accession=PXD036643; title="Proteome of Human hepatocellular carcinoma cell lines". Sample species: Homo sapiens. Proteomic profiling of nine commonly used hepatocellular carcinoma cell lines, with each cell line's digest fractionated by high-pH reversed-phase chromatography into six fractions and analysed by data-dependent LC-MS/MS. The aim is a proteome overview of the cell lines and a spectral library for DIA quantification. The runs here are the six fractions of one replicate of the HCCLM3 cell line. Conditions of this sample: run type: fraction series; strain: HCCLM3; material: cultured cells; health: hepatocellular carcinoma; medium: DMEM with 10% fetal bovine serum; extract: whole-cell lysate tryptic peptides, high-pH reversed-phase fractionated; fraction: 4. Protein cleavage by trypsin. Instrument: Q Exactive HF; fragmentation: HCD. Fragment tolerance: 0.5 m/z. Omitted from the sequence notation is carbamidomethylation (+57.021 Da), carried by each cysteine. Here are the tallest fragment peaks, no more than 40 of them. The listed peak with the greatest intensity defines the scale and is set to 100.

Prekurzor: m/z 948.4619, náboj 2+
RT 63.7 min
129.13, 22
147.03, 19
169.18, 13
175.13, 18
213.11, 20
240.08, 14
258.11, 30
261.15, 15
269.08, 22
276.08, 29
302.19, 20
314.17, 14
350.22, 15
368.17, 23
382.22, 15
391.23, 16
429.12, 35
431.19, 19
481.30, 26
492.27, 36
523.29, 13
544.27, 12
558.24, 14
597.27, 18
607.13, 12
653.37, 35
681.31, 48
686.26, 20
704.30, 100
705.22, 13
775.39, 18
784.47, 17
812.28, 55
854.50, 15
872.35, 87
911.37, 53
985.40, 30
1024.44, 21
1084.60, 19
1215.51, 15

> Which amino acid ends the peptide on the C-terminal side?
Lysine, i.e. K.

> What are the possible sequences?
- GLMELHMVLPAPDTDEK - 0.99

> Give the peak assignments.
y6 = 704.30 | y8 = 872.35 | b7 = 812.28 | b8 = 911.37 | b6 = 681.31 | y4 = 492.27 | a6 = 653.37 | y2-H2O = 258.11 | y9 = 985.40 | y2 = 276.08 | y1-H2O = 129.13 | b9 = 1024.44 | b3 = 302.19 | y6-H2O = 686.26 | b4 = 431.19 | y10 = 1084.60 | y1 = 147.03 | y7 = 775.39 | y3 = 391.23 | y11 = 1215.51 | y15-H2O²⁺ or y8-H2O = 854.50 | y6 M+1 = 705.22 | y5 = 607.13 | b5 = 544.27

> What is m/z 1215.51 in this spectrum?
Assignment for m/z 1215.51: y11, i.e. the last 11 residues (MVLPAPDTDEK), charge 1+.

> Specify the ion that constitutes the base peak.
m/z 704.30 is assigned as y6, that is, the last 6 residues (PDTDEK), charge 1+.

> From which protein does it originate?
Stalled ribosome sensor GCN1 (GCN1, Q92616), residues 1105 to 1121.